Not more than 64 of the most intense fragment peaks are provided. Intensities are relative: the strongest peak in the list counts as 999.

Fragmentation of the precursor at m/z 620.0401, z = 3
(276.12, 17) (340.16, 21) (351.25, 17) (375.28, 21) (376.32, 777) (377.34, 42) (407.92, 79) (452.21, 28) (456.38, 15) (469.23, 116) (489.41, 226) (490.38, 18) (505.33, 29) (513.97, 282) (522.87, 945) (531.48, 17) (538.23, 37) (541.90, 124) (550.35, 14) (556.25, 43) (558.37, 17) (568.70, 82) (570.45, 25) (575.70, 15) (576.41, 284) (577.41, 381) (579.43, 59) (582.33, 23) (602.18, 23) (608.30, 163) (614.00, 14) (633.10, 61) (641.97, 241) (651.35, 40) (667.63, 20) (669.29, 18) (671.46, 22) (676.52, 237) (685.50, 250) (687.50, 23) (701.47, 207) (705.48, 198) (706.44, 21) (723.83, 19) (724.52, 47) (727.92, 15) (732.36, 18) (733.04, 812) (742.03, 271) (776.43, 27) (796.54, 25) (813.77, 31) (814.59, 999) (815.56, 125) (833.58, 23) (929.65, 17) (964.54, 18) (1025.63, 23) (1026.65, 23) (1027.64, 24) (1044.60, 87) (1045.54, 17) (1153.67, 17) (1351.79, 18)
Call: (tmt)-LASSILPNGAESLK(tmt)
Confidence: very high, 99%
Molecular formula: C77[13C]8H146N18[15N]2O25
Monoisotopic mass: 1857.0977 Da
Cleavages seen: 8 of 13
Protein match: Protein timeless homolog (TIMELESS, Q9UNS1)
Organism: Homo sapiens
Matched peaks: y1 376.32; y1 isotope 377.34; y2 489.41; y2 isotope 490.38; y8++ 522.87; b9++ 541.90; y3 576.41; b10++ 577.41; y9++ 579.43; b11-H2O++ 633.10; b11++ 641.97; b12-H2O++ 676.52; b12++ 685.50; y4-H2O 687.50; b5 701.47; y4 705.48; y4 isotope 706.44; b13-H2O++ 733.04; b13++ 742.03; y5 776.43; b6-H2O 796.54; b6 814.59; y6 833.58; b8 1025.63; y8-NH3 1027.64; y8 1044.60; y8 isotope 1045.54; b10 1153.67

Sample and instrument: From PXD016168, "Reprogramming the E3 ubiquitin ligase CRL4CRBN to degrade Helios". The sample was taken from Homo sapiens. Sample conditions: run type: fraction series; strain: Jurkat; material: cells; health: T-cell acute lymphoblastic leukemia cell line; time: 4 hours; tmt channels: vehicle (DMSO) x3, ALV1 1 µM, ALV2 1 µM; fraction: 8. The digest was prepared with trypsin. Mass spectrometer: Orbitrap Fusion Lumos. Fragmentation method: CID. Fragment m/z values are accurate only to about 0.5.